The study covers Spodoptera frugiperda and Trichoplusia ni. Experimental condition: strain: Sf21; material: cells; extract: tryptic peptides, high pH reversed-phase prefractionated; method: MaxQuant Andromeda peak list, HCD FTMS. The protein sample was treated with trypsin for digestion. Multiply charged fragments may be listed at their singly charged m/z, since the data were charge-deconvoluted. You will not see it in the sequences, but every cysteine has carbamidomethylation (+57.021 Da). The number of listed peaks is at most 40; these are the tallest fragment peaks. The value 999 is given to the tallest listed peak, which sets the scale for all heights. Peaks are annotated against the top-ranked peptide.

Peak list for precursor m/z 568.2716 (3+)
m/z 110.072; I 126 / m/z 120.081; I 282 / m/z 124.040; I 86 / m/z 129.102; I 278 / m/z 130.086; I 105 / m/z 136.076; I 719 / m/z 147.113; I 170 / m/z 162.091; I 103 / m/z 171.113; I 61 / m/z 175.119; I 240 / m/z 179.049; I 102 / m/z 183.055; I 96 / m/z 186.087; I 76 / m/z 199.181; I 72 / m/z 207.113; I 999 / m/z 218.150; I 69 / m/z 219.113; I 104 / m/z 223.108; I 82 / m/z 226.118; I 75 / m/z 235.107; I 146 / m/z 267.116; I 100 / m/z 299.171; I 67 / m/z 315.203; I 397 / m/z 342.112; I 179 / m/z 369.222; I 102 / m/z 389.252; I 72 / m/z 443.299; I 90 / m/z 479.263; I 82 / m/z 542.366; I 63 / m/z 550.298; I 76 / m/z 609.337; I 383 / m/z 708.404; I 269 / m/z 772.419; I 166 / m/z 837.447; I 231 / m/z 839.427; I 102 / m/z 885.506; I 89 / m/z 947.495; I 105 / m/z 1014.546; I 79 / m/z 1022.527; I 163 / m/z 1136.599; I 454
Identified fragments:
ion	m/z
y(1) +K	147.113
y(2) +A	218.150
y(3) +P	315.203
y(4) +K	443.299
y(5) +V	542.366
y(7) +DD	772.419
y(8) +I	885.506
y(9) +E	1014.546
b(2) +SF	235.107
y(1)-H2O	129.102
y(1)-NH3	130.086
a(2)	207.113
imm F	120.081
imm Y	136.076
Top hit: SFYSGM(ox)EIDDVKPAK
Assignment confidence: secure
Chemical formula: C75H115N17O26S; Calculated mass: 1701.7920 Da; Mass error: +0.6 ppm; Matched intensity: 50%; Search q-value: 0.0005; Measured neutral mass: 1701.793 Da